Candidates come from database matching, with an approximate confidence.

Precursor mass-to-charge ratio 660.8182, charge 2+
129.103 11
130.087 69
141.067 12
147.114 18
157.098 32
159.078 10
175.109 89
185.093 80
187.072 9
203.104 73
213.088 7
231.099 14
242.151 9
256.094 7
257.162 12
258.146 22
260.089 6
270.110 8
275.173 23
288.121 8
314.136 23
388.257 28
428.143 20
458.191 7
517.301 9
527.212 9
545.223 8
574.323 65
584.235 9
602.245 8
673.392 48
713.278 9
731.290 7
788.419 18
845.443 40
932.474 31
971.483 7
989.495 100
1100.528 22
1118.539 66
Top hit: TTEGSGDVGEIQK
Confidence in the match: almost certain
Close rivals: -
Mass error: +1.0 ppm
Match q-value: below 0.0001
From protein: Venom dipeptidyl peptidase 4 (LOC113501552, A0A7E5WD01)
Measured neutral mass: 1319.622 Da
Peak labels:
y10: 989.495
a2: 175.109
b2-H2O: 185.093
b2: 203.104
y1-NH3: 130.087
y11: 1118.539
y5: 574.323
y6: 673.392
y8: 845.443
internal VG: 157.098
y9: 932.474
y3: 388.257
b3-H2O: 314.136
y2: 275.173
y2-NH3: 258.146
y11-H2O: 1100.528
y7: 788.419
y1: 147.114
internal TE: 231.099
y2-H2O: 257.162
y1-H2O: 129.103
internal EG-CO: 159.078
y4: 517.301
internal EG: 187.072
internal IQ: 242.151
internal TEG-H2O: 270.110
internal TEG: 288.121
b5-H2O: 458.191
y10-H2O: 971.483
internal TE-H2O: 213.088
internal SGD: 260.089

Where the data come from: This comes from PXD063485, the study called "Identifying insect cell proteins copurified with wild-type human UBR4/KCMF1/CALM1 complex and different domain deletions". The sample was taken from Trichoplusia ni. Experimental condition: strain: High Five cells; material: purified recombinant human UBR4/KCMF1/CALM1 complex with copurified insect proteins; extract: HisTrap affinity and size-exclusion purification. Digestion of the proteins employed trypsin. The measurements used Orbitrap Exploris 480 as the mass spectrometer and HCD for fragmentation.